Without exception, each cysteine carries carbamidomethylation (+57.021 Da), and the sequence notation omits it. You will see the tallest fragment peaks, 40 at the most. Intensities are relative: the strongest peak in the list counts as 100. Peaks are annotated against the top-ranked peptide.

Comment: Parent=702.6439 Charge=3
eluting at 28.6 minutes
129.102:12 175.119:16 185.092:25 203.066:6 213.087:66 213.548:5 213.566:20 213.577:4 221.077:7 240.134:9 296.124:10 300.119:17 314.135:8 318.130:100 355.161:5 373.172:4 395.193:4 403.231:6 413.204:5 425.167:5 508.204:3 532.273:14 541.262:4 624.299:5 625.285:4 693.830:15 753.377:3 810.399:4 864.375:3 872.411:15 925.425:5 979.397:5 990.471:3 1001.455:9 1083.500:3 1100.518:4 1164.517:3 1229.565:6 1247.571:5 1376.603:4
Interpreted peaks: {"221.077": "y2 +DS", "318.130": "y3 +P", "373.172": "b3 +EKD", "864.375": "b8", "979.397": "b9 +N[Deamidated]", "1164.517": "b11 +GK", "1376.603": "b13 +PD", "203.066": "y2-H2O", "300.119": "y3-H2O", "240.134": "b2-H2O", "355.161": "b3-H2O", "541.262": "b5-H2O", "1100.518": "b11-CH4SO", "296.124": "internal PDT-H2O", "314.135": "internal PDT", "413.204": "internal PDTV", "425.167": "internal PDPD", "625.285": "internal PDPDTV"}
Ranked matches:
#1 EKDSVM[Oxidation]SAN[Deamidated]GKPDPDTVPDS (probable, 90%)
Modifications: oxidation on M6 and deamidation on N9
Calculated monoisotopic mass: 2104.9107 Da
Error: -0.4 ppm
Matched intensity: 45%
Cleavages seen: 7 of 19
Organism: Homo sapiens
Stretches of unproven order: E1-D3, S4-A8, G10-K11, P12-D13, P14-V17, D19-S20

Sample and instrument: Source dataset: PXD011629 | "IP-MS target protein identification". Sample conditions: material: SDS-PAGE gel band of immunoprecipitate; treatment: immunoprecipitation with monoclonal antibody; extract: antibody pull-down, in-gel digest. The protease here was trypsin. Fragmentation technique: HCD.